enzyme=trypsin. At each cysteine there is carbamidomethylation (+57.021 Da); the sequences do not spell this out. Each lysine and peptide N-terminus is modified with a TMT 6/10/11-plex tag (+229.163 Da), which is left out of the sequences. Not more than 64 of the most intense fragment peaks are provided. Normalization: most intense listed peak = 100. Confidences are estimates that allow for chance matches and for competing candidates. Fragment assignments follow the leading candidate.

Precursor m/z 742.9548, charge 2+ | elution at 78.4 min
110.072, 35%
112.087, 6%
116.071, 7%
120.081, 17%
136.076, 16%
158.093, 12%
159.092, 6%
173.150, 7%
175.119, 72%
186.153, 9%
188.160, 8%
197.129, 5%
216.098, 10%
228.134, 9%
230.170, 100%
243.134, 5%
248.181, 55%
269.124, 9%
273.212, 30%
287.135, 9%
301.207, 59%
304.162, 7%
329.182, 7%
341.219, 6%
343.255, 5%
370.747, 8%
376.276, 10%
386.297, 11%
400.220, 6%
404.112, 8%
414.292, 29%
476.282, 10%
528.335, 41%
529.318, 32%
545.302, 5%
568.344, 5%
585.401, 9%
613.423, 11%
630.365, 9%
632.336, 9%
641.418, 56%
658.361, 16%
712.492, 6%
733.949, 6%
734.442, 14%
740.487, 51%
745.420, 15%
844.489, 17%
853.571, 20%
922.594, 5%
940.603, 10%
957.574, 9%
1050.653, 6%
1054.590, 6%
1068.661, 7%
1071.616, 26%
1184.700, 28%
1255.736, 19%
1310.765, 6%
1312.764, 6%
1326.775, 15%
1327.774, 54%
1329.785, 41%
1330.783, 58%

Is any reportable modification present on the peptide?
No, none to report.

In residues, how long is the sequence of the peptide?
11 residues in total.

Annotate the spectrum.
y1 +R = 175.119, y2 +E = 304.162, y4 +QI = 545.302, y5 +S = 632.336, y6 +L = 745.420, y7 +V = 844.489, y8 +L = 957.574, y9 +N = 1071.616, y10 +L = 1184.700, b1 +A = 301.207, b2 +L = 414.292, b3 +N = 528.335, b4 +L = 641.418, b5 +V = 740.487, b6 +L = 853.571, b7 +S = 940.603, b8 +Q = 1068.661, y1-NH3 = 158.093, y2-NH3 = 287.135, y3-NH3 = 400.220, y9-NH3 = 1054.590, b7-H2O = 922.594, b8-H2O = 1050.653, a1 = 273.212, a2 = 386.297, a4 = 613.423, a5 = 712.492, p-H2O++ = 733.949, p-NH3++ = 734.442, int(SQ) = 216.098, int(LN) = 228.134, int(IE) = 243.134, int(LSQ) = 329.182, int(LNL) = 341.219, R-NH3 immonium = 112.087, cleaved tag = 230.170

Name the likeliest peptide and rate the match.
1. ALNLVLSQIER (99%)

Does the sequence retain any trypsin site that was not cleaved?
The peptide contains none.

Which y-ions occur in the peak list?
y1, y2, y4, y5, y6, y7, y8, y9 and y10.

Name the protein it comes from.
Protein RecA (recA, Q31RD9), residues 15 to 25.

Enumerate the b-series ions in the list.
b1, b2, b3, b4, b5, b6, b7 and b8.